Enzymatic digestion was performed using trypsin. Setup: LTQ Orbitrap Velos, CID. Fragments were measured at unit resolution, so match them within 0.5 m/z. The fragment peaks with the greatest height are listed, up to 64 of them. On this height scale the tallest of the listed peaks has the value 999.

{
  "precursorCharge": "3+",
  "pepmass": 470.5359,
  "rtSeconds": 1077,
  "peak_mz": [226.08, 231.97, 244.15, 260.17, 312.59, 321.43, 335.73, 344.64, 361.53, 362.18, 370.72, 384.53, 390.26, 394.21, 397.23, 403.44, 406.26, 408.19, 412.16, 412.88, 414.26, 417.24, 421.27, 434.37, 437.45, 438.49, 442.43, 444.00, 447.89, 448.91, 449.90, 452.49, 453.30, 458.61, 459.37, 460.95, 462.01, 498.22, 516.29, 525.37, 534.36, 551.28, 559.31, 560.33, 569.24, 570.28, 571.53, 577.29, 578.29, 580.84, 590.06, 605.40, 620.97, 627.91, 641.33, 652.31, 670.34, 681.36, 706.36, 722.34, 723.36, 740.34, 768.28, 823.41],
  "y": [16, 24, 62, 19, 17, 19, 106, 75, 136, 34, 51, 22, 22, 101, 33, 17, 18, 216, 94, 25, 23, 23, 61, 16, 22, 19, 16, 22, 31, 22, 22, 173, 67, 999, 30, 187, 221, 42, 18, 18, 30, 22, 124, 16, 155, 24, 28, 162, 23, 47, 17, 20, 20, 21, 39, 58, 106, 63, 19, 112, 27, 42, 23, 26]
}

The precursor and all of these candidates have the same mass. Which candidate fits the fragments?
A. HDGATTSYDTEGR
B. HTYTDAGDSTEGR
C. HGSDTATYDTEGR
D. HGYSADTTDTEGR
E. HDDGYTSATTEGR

C
b and y ions with a match: 12 for A, 5 for B, 15 for C, 10 for D and 7 for E.

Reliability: high, 99%
What each peak is: 577.29 (y(5)) | 740.34 (y(6)) | 370.72 (y(6)(2+)) | 421.27 (y(7)(2+)) | 397.23 (b(4)) | 498.22 (b(5)) | 569.24 (b(6)) | 670.34 (b(7)) | 335.73 (b(7)(2+)) | 417.24 (b(8)(2+)) | 559.31 (y(5)-H2O) | 722.34 (y(6)-H2O) | 823.41 (y(7)-H2O) | 412.16 (y(7)-H2O(2+)) | 551.28 (b(6)-H2O) | 652.31 (b(7)-H2O) | 408.19 (b(8)-H2O(2+)) | 560.33 (y(5)-H2O 13C) | 570.28 (b(6) 13C) | 578.29 (y(5) 13C)